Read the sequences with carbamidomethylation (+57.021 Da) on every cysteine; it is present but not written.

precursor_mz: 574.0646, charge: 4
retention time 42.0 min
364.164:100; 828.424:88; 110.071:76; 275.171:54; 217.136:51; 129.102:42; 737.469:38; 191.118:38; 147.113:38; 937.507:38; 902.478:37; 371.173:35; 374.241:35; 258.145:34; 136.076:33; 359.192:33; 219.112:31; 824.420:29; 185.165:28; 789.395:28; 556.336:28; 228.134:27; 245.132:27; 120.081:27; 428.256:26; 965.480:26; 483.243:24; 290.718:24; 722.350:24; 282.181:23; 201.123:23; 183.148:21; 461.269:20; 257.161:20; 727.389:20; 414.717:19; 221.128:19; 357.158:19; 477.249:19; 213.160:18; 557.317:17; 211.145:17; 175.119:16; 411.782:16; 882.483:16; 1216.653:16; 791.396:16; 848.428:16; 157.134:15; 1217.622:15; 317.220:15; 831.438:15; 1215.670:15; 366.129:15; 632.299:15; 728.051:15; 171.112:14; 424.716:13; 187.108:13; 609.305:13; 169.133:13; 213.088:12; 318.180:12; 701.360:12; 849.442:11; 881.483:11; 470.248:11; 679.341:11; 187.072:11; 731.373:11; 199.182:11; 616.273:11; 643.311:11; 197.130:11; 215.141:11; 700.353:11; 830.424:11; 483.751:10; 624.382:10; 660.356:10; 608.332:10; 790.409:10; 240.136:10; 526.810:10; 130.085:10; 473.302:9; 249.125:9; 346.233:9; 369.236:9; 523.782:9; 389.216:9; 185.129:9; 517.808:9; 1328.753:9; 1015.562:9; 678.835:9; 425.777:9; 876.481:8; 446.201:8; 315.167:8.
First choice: LKRPIELSDYIHPVCLPDK
Confidence: secure, 99%
Formula: C104H169N27O29S
Matched intensity: 34%
Bonds covered: 12 of 18
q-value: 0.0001
Protein match: Prothrombin (F2, P00735)
Protein positions: 471-489
Precursor neutral mass: 2292.229 Da
Marked peaks: 147.113 y1; 359.192 y3; 632.299 y5; 731.373 y6; 828.424 y7; 414.717 y7²⁺; 965.480 y8; 483.243 y8²⁺; 678.835 y11²⁺; 722.350 y12²⁺; 727.389 y18³⁺; 737.469 b6; 369.236 b6²⁺; 425.777 b7²⁺; 526.810 b9²⁺; 1215.670 b10; 608.332 b10²⁺; 1328.753 b11; 129.102 y1-H2O; 130.085 y1-NH3; 517.808 b9-H2O²⁺; 902.478 b15-H2O²⁺; 357.158 internal PVC; 366.129 internal SDY; 371.173 internal CLP; 110.071 imm H; 136.076 imm Y; 679.341 y11²⁺ 13C

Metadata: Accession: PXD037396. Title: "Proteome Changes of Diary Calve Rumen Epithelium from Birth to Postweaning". Sample origin: Bos taurus. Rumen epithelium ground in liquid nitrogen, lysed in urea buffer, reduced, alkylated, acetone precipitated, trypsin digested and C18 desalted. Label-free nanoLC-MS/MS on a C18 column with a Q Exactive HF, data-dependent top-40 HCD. Sample details: strain: Holstein; material: rumen epithelium. Enzymatic digestion was performed using trypsin. Instrument: Q Exactive HF, HCD.